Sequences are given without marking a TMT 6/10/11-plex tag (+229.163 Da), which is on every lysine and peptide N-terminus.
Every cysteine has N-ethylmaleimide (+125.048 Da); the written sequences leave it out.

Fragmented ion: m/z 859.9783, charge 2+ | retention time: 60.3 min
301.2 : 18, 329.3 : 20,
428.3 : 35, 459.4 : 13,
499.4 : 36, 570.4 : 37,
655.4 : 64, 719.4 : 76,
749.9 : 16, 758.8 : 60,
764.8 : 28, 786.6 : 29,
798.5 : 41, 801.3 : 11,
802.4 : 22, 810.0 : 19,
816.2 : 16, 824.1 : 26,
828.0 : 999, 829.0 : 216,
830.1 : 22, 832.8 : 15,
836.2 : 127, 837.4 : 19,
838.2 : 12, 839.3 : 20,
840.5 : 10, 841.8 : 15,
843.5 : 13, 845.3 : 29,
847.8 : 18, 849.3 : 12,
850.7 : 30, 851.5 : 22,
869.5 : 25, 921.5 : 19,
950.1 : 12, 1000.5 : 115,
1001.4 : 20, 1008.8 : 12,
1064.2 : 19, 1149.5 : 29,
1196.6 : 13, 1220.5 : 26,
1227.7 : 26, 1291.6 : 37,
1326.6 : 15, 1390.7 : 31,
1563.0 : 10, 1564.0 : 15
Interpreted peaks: 719.4: y4, 1149.5: y7 +CAM, 1220.5: y8 +A, 1291.6: y9 +A, 1390.7: y10 +V, 329.3: b1 +V, 428.3: b2 +V, 499.4: b3 +A, 570.4: b4 +A, 798.5: b5 +C, 869.5: b6 +A, 1000.5: b7 +M, 1196.6: b9 +PV, 1001.4: b7 13C
Possible identities:
1. VVAACAMPVM[Oxidation]K (confidence 0.99)
Chemical formula: C70[13C]8H133N15[15N]2O19S3 | Backbone bonds with an ion: 8 of 10 | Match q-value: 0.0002 | Source protein: NADH-ubiquinone oxidoreductase 75 kDa subunit, mitochondrial (Ndufs1, Q91VD9) | Order not shown by the fragments: P8-V9, M10-K11

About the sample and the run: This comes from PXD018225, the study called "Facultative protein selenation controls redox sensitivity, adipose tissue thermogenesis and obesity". This sample is of Mus musculus origin. Cleaved with trypsin. Measured on LTQ Orbitrap Velos (CID). Low-resolution MS/MS; allow 0.5 m/z on fragment masses.